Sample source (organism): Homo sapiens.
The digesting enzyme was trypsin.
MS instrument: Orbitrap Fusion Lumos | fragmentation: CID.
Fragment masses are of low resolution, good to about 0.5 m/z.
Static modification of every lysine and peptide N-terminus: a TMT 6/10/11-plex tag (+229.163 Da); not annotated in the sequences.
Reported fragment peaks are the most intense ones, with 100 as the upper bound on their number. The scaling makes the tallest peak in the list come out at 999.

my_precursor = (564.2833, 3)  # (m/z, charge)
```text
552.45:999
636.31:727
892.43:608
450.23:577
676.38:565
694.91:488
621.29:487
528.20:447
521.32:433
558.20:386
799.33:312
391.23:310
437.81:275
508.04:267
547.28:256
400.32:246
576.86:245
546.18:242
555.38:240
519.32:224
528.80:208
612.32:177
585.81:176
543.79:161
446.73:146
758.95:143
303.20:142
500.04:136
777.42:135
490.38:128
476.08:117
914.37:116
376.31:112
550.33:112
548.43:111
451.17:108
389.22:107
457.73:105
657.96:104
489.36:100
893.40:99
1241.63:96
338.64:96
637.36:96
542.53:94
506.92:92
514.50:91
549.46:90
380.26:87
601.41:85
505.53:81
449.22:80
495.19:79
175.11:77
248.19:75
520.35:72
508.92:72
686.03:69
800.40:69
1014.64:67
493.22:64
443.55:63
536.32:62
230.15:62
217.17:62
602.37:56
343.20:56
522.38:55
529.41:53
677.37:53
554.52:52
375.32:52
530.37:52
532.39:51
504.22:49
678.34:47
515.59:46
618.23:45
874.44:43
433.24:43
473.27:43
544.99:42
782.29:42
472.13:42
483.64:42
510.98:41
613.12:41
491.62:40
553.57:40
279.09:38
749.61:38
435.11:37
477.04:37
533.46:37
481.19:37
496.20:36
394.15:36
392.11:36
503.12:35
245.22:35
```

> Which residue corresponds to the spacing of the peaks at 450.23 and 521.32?
Gap: 71.09 | Match: alanine (A) | Residue mass: 71.04

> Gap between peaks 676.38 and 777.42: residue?
They sit 101.04 apart, and that matches threonine (T) (residue mass 101.05).

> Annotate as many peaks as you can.
175.11 [y1 +R], 303.20 [y2 +Q], 450.23 [y3 +F], 521.32 [y4 +A], 636.31 [y5 +D], 799.33 [y6 +Y], 400.32 [y6^2], 914.37 [y7 +D], 457.73 [y7^2], 601.41 [y10^2 +GET], 343.20 [b1 +L], 490.38 [b2 +F], 547.28 [b3 +G], 676.38 [b4 +E], 777.42 [b5 +T], 389.22 [b5^2], 892.43 [b6 +D], 446.73 [b6^2], 528.20 [b7^2 +Y], 585.81 [b8^2 +D], 1241.63 [b9 +A], 621.29 [b9^2], 694.91 [b10^2 +F], 758.95 [b11^2 +Q], 433.24 [y3-NH3], 504.22 [y4-NH3], 782.29 [y6-NH3], 874.44 [b6-H2O], 437.81 [b6-H2O^2], 576.86 [b8-H2O^2], 612.32 [b9-H2O^2], 519.32 [a3 or b7-H2O^2], 558.20 [p-H2O^3], 451.17 [y3 13C], 522.38 [y4 13C], 548.43 [b3 13C], 637.36 [y5 13C], 677.37 [b4 13C], 800.40 [y6 13C], 893.40 [b6 13C]

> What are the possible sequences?
LFGETDYDAFQR
Estimated probability: 0.99
Also possible: none

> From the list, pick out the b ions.
b1, b2, b3, b4, b5, b6, b7, b8, b9, b10 and b11.

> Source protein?
Pre-mRNA-splicing factor 18 (PRPF18, Q99633), residues 97 to 108.

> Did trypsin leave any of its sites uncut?
Zero missed sites.

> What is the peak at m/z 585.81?
The identity of the m/z 585.81 peak is b8^2: the first 8 residues (LFGETDYD), charge 2+.